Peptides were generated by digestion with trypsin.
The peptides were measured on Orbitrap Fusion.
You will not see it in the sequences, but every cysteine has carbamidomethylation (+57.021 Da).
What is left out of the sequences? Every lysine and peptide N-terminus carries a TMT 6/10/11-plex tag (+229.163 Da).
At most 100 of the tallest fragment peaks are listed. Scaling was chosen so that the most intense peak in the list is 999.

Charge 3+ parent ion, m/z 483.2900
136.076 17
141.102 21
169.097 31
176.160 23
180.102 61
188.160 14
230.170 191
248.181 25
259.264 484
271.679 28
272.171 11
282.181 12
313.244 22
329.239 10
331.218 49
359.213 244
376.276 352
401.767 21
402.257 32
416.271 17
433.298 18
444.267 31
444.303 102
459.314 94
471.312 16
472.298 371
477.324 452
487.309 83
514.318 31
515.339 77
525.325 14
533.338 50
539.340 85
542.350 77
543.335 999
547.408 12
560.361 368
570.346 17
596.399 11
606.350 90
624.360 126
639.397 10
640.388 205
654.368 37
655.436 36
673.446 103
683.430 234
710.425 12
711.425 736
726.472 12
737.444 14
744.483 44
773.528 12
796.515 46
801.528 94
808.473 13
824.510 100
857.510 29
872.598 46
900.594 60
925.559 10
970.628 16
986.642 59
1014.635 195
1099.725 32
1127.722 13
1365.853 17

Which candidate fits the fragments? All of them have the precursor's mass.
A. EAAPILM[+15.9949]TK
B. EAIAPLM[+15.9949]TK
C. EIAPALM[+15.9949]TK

C
b and y ions matched to peaks: 7 for A, 8 for B and 10 for C.

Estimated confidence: confident
Annotation: 141.10 -> internal-AP-CO; 169.10 -> internal-AP; 230.17 -> tag ion; 282.18 -> internal-IAP; 331.22 -> a1; 359.21 -> b1; 376.28 -> y1; 444.27 -> y6-H2O++; 444.30 -> a2; 459.31 -> y2-H2O; 472.30 -> b2; 477.32 -> y2; 515.34 -> a3; 525.33 -> b3-H2O; 543.34 -> b3; 560.36 -> y3-CH4SO; 606.35 -> y3-H2O; 624.36 -> y3; 640.39 -> b4; 673.45 -> y4-CH4SO; 683.43 -> a5; 711.43 -> b5; 737.44 -> y4; 744.48 -> y5-CH4SO; 796.52 -> a6; 824.51 -> b6